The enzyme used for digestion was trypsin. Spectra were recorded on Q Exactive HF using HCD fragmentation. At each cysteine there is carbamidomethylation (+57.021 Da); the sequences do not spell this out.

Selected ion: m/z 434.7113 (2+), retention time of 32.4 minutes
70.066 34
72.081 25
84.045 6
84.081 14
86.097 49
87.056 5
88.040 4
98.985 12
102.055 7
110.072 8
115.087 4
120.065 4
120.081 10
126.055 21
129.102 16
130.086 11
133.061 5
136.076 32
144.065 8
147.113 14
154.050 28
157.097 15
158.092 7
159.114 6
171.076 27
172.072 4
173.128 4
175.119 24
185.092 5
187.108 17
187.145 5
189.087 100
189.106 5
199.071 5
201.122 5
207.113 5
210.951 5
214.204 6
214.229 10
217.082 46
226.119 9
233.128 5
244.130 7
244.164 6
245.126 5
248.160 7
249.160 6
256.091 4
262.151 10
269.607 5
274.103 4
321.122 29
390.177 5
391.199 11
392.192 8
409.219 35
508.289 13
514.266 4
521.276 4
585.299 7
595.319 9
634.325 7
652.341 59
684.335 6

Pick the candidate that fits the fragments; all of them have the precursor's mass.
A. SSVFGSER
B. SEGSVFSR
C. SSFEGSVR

Best fit: B
Matching b and y ions: 2 for A, 9 for B and 2 for C.

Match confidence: 99%
What each peak is: 175.119 y1; 262.151 y2; 409.219 y3; 508.289 y4; 595.319 y5; 652.341 y6; 391.199 y7(2+); 217.082 b2; 274.103 b3; 158.092 y1-NH3; 245.126 y2-NH3; 392.192 y3-NH3; 634.325 y6-H2O; 199.071 b2-H2O; 256.091 b3-H2O; 189.087 a2; 159.114 internal SV-CO; 187.108 internal SV; 226.119 internal GSV-H2O; 244.130 internal GSV; 72.081 imm V; 84.045 imm E-H2O; 102.055 imm E; 120.081 imm F